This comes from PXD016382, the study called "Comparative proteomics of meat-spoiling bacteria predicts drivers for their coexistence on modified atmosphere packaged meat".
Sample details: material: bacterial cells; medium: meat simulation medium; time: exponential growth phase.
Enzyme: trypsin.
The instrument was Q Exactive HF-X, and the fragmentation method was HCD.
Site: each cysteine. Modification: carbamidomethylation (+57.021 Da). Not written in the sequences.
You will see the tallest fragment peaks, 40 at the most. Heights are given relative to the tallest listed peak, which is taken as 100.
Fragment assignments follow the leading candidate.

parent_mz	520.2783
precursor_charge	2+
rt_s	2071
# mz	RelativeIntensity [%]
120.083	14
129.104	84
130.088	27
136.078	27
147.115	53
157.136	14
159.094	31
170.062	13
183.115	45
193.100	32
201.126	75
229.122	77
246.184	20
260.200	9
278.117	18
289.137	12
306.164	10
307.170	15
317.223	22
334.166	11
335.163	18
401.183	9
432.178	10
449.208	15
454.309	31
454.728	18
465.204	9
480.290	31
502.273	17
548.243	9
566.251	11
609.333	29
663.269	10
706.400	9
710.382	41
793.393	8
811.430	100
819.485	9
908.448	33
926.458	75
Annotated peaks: y1 +K 147.115, y2 +V 246.184, y3 +A 317.223, y4 +Y 480.290, y5 +E 609.333, y6 +T 710.382, y7 +T 811.430, y8 +D 926.458, b2 +LD 229.122, y1-H2O 129.104, y1-NH3 130.088, y8-H2O 908.448, y8-H2O++ 454.728, a2 201.126, int. TEYA 465.204, Imm-Y 136.078
Call: LDTTEYAVK (prob. 0.99)
Modified residues: none | Monoisotopic mass: 1038.5233 Da | Mass error: +18.0 ppm | Protein match: 3-oxoacyl-[acyl-carrier-protein] synthase 2 (fabF, A0A1D2KUI8) | Residues: 40-48 | Protein's organism: Brochothrix thermosphacta | Residues the ladder does not order: none